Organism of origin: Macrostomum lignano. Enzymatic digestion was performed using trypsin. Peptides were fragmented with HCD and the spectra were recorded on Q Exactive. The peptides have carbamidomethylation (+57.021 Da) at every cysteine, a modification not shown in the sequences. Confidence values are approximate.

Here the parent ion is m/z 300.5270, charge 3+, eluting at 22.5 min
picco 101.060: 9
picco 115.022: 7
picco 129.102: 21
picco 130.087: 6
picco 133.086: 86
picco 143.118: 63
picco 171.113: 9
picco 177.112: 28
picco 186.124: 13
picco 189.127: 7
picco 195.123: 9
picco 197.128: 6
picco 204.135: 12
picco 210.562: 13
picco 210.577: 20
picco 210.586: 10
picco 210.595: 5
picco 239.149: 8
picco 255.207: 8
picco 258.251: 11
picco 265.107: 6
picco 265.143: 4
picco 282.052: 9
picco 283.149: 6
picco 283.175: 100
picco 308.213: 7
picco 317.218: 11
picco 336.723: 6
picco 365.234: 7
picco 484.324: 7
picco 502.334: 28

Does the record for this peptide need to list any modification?
No modifications to list.

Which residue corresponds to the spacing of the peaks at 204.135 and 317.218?
The spacing of 113.083 matches leucine or isoleucine (L/I), whose residue mass is 113.084.

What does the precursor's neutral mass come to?
The expression (m/z − 1.00728) × 3 evaluates to 898.559 Da.

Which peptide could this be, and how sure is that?
AVGGLGKLGK
Probability correct: 99%

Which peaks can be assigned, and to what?
y2 (204.135), y3 (317.218), y5 (502.334), y6(2+) (308.213), y7(2+) (336.723), y8(2+) (365.234), b2 (171.113), y1-18 (129.102), y1-17 (130.087), y2-18 (186.124), b7-18(2+) (283.175), a2 (143.118)

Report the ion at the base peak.
That peak, m/z 283.175, is b7-18(2+): the first 7 residues (AVGGLGK), charge 2+ after loss of water.

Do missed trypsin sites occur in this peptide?
Uncut after K7; total 1.